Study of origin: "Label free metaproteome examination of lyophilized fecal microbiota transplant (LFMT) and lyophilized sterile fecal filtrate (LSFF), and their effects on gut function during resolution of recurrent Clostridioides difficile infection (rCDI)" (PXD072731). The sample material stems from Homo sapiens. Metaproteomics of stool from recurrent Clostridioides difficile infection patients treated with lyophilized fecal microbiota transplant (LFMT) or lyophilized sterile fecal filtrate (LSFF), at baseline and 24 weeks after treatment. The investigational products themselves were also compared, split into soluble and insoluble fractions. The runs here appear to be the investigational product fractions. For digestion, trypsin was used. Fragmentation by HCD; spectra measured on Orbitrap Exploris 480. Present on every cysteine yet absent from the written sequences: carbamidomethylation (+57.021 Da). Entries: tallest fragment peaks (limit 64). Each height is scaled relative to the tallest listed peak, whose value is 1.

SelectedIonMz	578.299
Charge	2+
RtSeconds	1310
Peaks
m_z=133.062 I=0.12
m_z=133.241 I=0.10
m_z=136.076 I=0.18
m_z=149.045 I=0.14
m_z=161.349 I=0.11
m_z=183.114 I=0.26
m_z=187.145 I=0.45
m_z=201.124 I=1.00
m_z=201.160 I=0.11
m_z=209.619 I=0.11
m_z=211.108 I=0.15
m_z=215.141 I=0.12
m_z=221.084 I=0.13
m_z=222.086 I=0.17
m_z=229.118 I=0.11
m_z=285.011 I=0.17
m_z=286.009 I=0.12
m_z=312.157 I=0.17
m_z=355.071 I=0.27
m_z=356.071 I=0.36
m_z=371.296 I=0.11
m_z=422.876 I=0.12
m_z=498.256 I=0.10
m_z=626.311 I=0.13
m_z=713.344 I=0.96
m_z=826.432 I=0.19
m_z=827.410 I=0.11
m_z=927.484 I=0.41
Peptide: EVTISQSTYK
Assignment confidence: 0.99
Theoretical neutral mass: 1154.5819 Da
Bond coverage: 5 of 9
Source protein: Maltase-glucoamylase (MGAM, O43451)
Location: 1779-1788
Measured neutral mass: 1154.583 Da
Stretches of unproven order: E1-V2, S7-K10
Labelled peaks:
immonium Y: 136.076
int TI-CO: 187.145
a2: 201.124
b2-H2O: 211.108
int TI: 215.141
b2: 229.118
b3-H2O: 312.157
y4: 498.256
y5: 626.311
y6: 713.344
y7: 826.432
y8: 927.484